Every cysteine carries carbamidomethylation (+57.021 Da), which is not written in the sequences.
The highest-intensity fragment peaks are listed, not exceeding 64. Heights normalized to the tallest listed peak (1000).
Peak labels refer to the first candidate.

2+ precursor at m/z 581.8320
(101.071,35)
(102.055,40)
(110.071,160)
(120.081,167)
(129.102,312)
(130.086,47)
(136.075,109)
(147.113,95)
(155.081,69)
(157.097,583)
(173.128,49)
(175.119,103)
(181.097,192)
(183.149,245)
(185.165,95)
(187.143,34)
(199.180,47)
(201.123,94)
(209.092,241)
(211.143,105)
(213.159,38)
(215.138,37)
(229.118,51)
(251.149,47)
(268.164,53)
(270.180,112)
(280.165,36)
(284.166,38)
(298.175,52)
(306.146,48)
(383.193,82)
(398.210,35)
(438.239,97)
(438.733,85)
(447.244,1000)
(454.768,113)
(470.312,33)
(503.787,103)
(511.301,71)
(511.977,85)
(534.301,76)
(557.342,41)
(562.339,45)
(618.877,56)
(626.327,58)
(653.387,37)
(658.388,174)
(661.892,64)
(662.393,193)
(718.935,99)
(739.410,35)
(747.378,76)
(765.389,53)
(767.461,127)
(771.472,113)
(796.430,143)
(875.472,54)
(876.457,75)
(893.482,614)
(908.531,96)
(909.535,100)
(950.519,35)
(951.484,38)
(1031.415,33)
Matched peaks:
  447.244 y8²⁺
  893.482 y8
  157.097 b1
  129.102 a1
  183.149 int. LP-CO
  110.071 imm. H
  796.430 y7
  270.180 b2
  211.143 int. LP
  503.787 y9²⁺
  438.239 y8-H2O²⁺
  147.113 y1
  201.123 int. LD-CO
  438.733 y8-NH3²⁺
  383.193 int. PGLD
  876.457 y8-NH3
  511.301 y4
  155.081 int. PG
  626.327 y5
  875.472 y8-H2O
  268.164 int. LPG
  229.118 int. LD
  130.086 y1-NH3
  398.210 y3
  739.410 y6
Match: [Carbamyl]-LLPGLDLNHK
Certainty: 99%
Modified residues: carbamylation on the N-terminus
Mass error: -1.0 ppm
Explained intensity: 59%
From protein: Neprilysin (MME, P08473)
Residues: 674-683
Protein's organism: Homo sapiens
Order not shown by the fragments: N8-H9

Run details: The sample was sourced from Homo sapiens. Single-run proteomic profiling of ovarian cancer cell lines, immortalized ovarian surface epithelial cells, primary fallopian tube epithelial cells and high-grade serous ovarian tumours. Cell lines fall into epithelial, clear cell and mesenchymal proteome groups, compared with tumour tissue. Sample details: material: cell line; strain: 59M. Enzymatic digestion was performed using trypsin. Fragmentation | HCD.